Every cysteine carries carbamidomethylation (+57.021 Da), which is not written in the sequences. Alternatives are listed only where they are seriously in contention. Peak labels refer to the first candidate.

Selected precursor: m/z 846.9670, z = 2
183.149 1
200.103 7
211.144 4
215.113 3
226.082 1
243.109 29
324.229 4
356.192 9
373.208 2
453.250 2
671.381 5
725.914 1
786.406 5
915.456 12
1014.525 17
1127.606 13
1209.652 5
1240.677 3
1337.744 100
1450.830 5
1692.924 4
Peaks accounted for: y3 373.21, y6 671.38, y7 786.41, y8 915.46, y9 1014.53, y10 1127.61, y11 1240.68, y12 1337.74, y13 1450.83, y13 2+ 725.91, b2 243.11, b3 356.19, b4 453.25, b2-NH3 226.08, a2 215.11, p 1692.92, int(LP-CO) 183.15, int(LP) 211.14, int(LPL) 324.23
Interpretation: [+43.0058]-AQLPLLVEDAARPEK
Conf.: 75%
Not ruled out: none of these [25%]
Neutral mass: 1691.919 Da

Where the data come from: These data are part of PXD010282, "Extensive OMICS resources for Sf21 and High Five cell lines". The study's record names Spodoptera frugiperda and Trichoplusia ni. Digestion of the proteins employed trypsin. These are deconvoluted peaks, so an ion of higher charge, the precursor included, can appear at its 1+ m/z.